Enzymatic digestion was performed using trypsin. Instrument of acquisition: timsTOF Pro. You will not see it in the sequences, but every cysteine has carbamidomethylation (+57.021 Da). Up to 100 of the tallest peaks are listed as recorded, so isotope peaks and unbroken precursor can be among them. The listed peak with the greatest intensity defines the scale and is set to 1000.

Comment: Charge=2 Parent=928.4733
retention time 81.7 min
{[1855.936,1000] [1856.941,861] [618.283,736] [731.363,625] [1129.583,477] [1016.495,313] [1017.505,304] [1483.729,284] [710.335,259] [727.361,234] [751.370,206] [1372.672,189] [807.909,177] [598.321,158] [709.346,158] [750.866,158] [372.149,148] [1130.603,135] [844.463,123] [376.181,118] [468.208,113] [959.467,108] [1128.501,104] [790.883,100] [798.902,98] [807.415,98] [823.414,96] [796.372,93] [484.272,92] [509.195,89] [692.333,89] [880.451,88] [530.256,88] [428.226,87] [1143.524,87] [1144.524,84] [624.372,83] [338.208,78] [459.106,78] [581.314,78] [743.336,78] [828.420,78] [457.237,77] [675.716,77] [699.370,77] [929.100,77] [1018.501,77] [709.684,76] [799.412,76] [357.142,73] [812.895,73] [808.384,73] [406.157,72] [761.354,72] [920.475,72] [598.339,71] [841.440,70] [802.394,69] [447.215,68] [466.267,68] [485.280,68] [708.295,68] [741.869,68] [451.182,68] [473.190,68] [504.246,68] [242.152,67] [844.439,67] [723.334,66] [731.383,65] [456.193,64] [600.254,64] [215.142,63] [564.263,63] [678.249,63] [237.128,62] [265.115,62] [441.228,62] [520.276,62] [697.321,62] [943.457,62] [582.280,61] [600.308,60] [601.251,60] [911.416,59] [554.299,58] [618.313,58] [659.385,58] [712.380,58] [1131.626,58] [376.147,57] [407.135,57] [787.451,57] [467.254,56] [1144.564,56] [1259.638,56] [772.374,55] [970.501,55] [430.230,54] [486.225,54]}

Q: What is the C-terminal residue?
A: K = lysine.

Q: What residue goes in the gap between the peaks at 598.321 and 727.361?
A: The peaks are 129.040 apart, matching glutamate (E) with residue mass 129.043.

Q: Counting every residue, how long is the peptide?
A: The peptide has 17 residues.

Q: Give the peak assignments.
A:
- y3, 376.181
- y4, 447.215
- y6, 618.283
- y7, 731.363
- y8, 844.463
- y9, 959.467
- y10, 1016.495
- y11, 1129.583
- y13, 1372.672
- y14²⁺, 750.866
- y15²⁺, 807.415
- b4, 484.272
- b5, 598.321
- b6, 727.361
- y14-NH3, 1483.729
- y14-H2O²⁺, 741.869
- y15-NH3²⁺, 798.902
- b3-H2O, 338.208
- b4-H2O, 466.267
- b4-NH3, 467.254
- b6-H2O, 709.346
- b6-NH3, 710.335
- b7-NH3, 823.414
- b8-NH3, 880.451
- a2, 215.142
- a6, 699.370
- prec, 1855.936
- int QNE, 372.149
- y14²⁺+i, 751.370
- y10+i, 1017.505
- y10+2i, 1018.501
- prec+i, 1856.941

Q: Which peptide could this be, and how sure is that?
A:
1) ELLQNELGDILGNANDK, 0.99

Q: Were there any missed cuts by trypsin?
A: Missed sites: 0.

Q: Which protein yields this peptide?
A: Protein S100 (LOC116047322, A0A8C9YWZ9, Sander lucioperca), residues 35 to 51.

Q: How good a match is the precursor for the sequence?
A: -0.1 ppm, based on a calculated m/z of 928.4734.

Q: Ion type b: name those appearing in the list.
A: b4, b5 and b6.